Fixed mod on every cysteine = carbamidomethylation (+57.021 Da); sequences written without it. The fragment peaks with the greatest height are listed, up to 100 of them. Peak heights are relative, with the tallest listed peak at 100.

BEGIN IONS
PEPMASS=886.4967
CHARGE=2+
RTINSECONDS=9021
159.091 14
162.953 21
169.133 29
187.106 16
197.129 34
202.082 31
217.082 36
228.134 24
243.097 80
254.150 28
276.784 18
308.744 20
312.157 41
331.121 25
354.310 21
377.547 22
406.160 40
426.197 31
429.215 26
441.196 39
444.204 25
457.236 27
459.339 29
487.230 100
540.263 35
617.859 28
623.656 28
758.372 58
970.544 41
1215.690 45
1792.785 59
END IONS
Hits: {"TDNLIRVWQVTIGTR": "low, 55%", "INSELPVDEVFAIVVK": "very low, 10%"}
Different peptides fit this precursor.
Observed mass: 1770.979 Da
Identified fragments, assuming the first: 159.091: Imm-W, 217.082: b2, 331.121: b3, 426.197: b4-H2O, 444.204: b4, 540.263: b5-NH3, 1215.690: y10

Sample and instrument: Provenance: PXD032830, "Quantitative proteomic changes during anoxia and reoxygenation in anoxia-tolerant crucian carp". The study asks how the proteome of the anoxia-tolerant crucian carp responds to anoxia and reoxygenation. Brain, heart and liver from fish kept in normoxia, five days of anoxia, or five days of anoxia plus one day of reoxygenation (six fish per group) were analysed by label-free proteomics. Tissue lysis, acetone precipitation, reduction and alkylation, trypsin digestion, ZipTip C18 cleanup; nano-LC on a 50 cm PepMap C18 column with a Q Exactive, data-dependent top-10 HCD, label-free quantification. The sample: organism: Carassius carassius. Digest: trypsin. The experiment used Q Exactive as its mass spectrometer.